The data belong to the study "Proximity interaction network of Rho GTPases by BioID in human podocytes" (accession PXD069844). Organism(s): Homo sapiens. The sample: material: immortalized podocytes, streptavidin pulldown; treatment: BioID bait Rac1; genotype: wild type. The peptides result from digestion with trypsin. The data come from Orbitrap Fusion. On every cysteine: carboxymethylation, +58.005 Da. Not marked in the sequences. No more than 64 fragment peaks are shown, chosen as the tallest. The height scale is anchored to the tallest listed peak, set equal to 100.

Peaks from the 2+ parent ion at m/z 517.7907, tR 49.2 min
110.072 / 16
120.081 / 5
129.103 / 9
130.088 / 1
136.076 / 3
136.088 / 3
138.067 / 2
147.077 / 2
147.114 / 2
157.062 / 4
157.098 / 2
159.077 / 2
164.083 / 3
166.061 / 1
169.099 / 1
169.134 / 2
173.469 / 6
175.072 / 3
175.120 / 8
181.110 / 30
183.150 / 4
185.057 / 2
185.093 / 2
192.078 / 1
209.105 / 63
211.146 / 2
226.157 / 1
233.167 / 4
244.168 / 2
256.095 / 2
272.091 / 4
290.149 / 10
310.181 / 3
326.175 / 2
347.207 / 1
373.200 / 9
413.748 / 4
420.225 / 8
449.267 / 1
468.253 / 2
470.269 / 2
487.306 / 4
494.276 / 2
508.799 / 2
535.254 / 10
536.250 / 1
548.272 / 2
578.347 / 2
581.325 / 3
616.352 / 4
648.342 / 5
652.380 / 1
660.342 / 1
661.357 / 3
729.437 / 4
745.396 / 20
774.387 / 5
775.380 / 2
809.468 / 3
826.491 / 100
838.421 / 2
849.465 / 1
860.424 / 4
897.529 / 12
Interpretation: HAPIEQLAR
Probability: 99%
Theoretical neutral mass: 1033.5669 Da | Error: -0.0 ppm | Matched intensity: 61% | Backbone bonds with an ion: 6 of 8 | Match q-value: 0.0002 | Protein: Protein numb homolog (NUMB, P49757) | Residues: 265-273 | Species: Homo sapiens
Explained peaks: 110.072 is imm H, 169.099 is internal-AP, 175.120 is y_1, 181.110 is a_2, 183.150 is internal-PI-CO, 209.105 is b_2, 211.146 is internal-PI, 413.748 is y_7++, 449.267 is y_8++, 468.253 is internal-PIEQ, 487.306 is y_4, 508.799 is p-H2O++, 616.352 is y_5, 652.380 is internal-PIEQLA, 729.437 is y_6, 809.468 is y_7-NH3, 826.491 is y_7, 897.529 is y_8